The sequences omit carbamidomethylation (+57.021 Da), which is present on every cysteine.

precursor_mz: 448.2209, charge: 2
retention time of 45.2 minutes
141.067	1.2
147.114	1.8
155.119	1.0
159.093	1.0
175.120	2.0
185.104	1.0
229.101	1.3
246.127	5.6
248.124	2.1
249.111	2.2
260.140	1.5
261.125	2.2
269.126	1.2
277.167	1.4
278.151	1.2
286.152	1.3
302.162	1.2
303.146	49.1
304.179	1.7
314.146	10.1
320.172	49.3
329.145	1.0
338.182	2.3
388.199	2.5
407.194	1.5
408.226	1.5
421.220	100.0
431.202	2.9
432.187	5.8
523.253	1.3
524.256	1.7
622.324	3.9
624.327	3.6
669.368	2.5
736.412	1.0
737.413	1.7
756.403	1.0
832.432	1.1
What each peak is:
147.114 → y1
246.127 → a2
303.146 → y5-NH3^2
329.145 → internal-VDN
408.226 → y3
523.253 → y4
622.324 → y5
Rank 1: CLVDNFK
Estimated confidence: fairly confident, 95%
Formula: C39H62N10O12S
Precursor error: +0.3 ppm
Share of listed intensity explained: 23%
Bonds covered: 4 of 6
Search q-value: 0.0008
Protein match: Golgi apparatus protein 1 (CHLRE_01g005050v5, A8JFZ2)
Protein positions: 695-701
Measured neutral mass: 894.427 Da
Residues whose order the peaks leave open: C1-L2, N5-F6

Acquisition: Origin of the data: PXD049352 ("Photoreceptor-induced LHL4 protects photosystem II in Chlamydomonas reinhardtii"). The sample was prepared from Chlamydomonas reinhardtii. The protein sample was treated with trypsin for digestion. MS instrument: Orbitrap Exploris 480.